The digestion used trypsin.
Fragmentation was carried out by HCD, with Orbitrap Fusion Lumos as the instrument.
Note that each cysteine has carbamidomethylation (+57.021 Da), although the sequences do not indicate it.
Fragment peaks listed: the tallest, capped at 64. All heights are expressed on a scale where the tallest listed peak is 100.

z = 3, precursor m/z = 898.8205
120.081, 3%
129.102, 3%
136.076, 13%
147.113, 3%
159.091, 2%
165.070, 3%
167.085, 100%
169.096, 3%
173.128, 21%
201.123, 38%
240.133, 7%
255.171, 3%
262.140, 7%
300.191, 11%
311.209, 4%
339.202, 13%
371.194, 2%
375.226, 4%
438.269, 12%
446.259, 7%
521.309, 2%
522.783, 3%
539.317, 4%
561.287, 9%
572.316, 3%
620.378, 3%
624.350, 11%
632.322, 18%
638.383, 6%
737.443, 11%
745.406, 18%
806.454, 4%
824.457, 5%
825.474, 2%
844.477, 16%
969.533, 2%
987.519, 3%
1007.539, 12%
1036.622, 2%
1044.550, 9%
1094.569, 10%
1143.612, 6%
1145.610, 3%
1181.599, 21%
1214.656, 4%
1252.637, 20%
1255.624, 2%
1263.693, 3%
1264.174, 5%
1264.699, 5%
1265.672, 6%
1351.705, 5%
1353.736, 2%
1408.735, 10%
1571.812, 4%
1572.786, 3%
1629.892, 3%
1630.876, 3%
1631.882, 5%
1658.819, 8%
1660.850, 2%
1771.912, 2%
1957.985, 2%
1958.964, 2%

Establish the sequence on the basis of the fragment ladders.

Precursor (3+) at m/z 898.8205: neutral mass 2693.440 Da.

y fragments, read from the C-terminus, starting with one water and one proton (19.018):
y1 147.113: +128.095 = K
y2 262.140: +115.027 = D
y3 375.226: +113.086 = L/I
y4 446.259: +71.033 = A
y5 561.287: +115.028 = D
y6 632.322: +71.035 = A
y7 745.406: +113.084 = L/I
y8 844.477: +99.071 = V
y9 1007.539: +163.062 = Y
y10 1094.569: +87.030 = S
y11 1181.599: +87.030 = S
y12 1252.637: +71.038 = A
y13 1351.705: +99.068 = V
y14 1408.735: +57.030 = G
y16 1658.819: +250.084 = possibly S + Y
y17 1771.912: +113.093 = L/I
y18 1957.985: +186.073 = W
Spacing between the final y ion and MH+: 736.46 = a gap, left open

We read the b series from the N-terminus, starting from a proton (1.007):
b2 201.123: +200.116 = possibly L/I + S, or T + V
b3 300.191: +99.068 = V
b ion 539.317: +239.126 = a gap, left open
b ion 638.383: +99.066 = V
b ion 1036.622: +398.239 = a gap, left open

b 638.383 plus y 1957.985 differs from the neutral mass plus two protons by 99.09 = V

Partial sequence: {200.116}V{239.126}VVWL{250.084}GVASSYVLADALDK. Each L may be isoleucine.

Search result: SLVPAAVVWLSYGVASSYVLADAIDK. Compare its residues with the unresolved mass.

SL weighs 200.116, for the gap of 200.116.
PAA weighs 239.127, for the gap of 239.126.
SY weighs 250.095, for the gap of 250.084.
Its calculated mass is 2693.432 Da, and the precursor gives 2693.440.

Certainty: 99%
What each peak is:
  201.12 b(2)+
  173.13 a(2)+
  1181.60 y(11)+
  1252.64 y(12)+
  632.32 y(6)+
  745.41 y(7)+
  844.48 y(8)+
  339.20 internal VPAA
  136.08 imm Y
  438.27 internal PAAVV
  1007.54 y(9)+
  300.19 b(3)+
  624.35 internal PAAVVW
  1094.57 y(10)+
  1408.74 y(14)+
  561.29 y(5)+
  1658.82 y(16)+
  262.14 y(2)+
  240.13 internal PAA
  446.26 y(4)+
  638.38 b(7)+
  1351.71 y(13)+
  539.32 b(6)+
  375.23 y(3)+
  129.10 y(1)-H2O+
  147.11 y(1)+
  169.10 internal PA
  620.38 b(7)-H2O+
  159.09 imm W
  1771.91 y(17)+
  1957.99 y(18)+
  1036.62 b(10)+
  521.31 b(6)-H2O+
  371.19 internal LADA